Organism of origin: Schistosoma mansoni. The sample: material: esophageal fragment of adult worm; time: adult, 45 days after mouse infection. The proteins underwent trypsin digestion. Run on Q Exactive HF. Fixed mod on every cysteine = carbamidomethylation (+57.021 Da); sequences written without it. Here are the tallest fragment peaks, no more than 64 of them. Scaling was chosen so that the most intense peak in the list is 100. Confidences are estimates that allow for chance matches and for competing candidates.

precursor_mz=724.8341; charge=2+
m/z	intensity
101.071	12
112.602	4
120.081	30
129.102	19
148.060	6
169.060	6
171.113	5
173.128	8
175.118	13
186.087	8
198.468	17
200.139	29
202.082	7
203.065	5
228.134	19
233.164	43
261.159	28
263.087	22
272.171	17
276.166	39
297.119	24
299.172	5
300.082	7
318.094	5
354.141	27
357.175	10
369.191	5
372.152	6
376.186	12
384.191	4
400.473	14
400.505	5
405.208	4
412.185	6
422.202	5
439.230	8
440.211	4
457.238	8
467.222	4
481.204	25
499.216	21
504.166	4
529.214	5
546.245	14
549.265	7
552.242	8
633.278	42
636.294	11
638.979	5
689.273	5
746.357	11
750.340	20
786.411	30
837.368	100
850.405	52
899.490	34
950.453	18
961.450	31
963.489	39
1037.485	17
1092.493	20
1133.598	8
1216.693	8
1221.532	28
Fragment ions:
imm Q: 101.071
y1: 175.118
a2: 200.139
b2: 228.134
b3: 357.175
y4-NH3: 529.214
y4: 546.245
y5: 633.278
y6: 746.357
y8: 961.450
y9: 1092.493
y10: 1221.532
Rank 1: NIEMSQISPNCR [very strong]
Modifications: only the fixed ones
Calculated mass: 1447.6548 Da
Backbone bonds with an ion: 7 of 11
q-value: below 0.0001
Probably mixed in: EGQGIIGLQM(+15.99)GSNK (2+, m/z 724.36): b4 372.152, y4 405.208, y5 552.242, y8 850.405, y9 963.489, y11 1133.598